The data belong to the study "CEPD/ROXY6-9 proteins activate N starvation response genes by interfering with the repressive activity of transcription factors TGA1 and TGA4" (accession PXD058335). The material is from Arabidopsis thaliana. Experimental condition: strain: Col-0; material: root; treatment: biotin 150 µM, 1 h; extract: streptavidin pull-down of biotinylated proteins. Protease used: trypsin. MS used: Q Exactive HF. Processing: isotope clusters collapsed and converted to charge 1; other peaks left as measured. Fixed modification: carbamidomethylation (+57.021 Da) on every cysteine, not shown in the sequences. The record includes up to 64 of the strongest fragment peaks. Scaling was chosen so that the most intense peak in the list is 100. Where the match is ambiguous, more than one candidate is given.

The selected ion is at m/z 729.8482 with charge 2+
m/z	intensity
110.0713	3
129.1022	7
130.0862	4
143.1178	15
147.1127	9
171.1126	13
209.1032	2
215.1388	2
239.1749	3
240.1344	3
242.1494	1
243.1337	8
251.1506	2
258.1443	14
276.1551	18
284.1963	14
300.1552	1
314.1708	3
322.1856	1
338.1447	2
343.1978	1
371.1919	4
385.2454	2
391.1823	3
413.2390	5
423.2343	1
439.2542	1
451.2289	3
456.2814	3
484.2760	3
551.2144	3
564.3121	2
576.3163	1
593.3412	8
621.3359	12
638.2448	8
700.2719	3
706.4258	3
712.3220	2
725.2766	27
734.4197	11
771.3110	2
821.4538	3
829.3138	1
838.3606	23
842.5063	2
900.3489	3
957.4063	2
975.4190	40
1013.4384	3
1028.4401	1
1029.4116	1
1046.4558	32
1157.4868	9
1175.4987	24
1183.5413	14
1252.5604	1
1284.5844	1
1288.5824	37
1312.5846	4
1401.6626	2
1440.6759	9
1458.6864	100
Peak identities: 147.1127 -> y1, 276.1551 -> y2, 391.1823 -> y3, 551.2144 -> y4, 638.2448 -> y5, 725.2766 -> y6, 838.3606 -> y7, 975.4190 -> y8, 1046.4558 -> y9, 1175.4987 -> y10, 1288.5824 -> y11, 1401.6626 -> y12, 171.1126 -> b2, 284.1963 -> b3, 413.2390 -> b4, 484.2760 -> b5, 621.3359 -> b6, 734.4197 -> b7, 821.4538 -> b8, 1183.5413 -> b11, 1312.5846 -> b12, 129.1022 -> y1-H2O, 130.0862 -> y1-NH3, 258.1443 -> y2-H2O, 957.4063 -> y8-H2O, 1028.4401 -> y9-H2O, 1157.4868 -> y10-H2O, 143.1178 -> a2, 385.2454 -> a4, 456.2814 -> a5, 593.3412 -> a6, 706.4258 -> a7, 1284.5844 -> a12, 1458.6864 -> p, 209.1032 -> internal AH, 215.1388 -> internal LE-CO, 243.1337 -> internal LE, 251.1506 -> internal HL, 314.1708 -> internal LEA, 322.1856 -> internal AHL, 338.1447 -> internal EAH, 451.2289 -> internal LEAH, 110.0713 -> imm(H)
Sequences that fit: {"GILEAHLSSCDEK": "high"}
PTMs: only the fixed ones
Precursor mass error: -0.1 ppm
Order taken from the database: none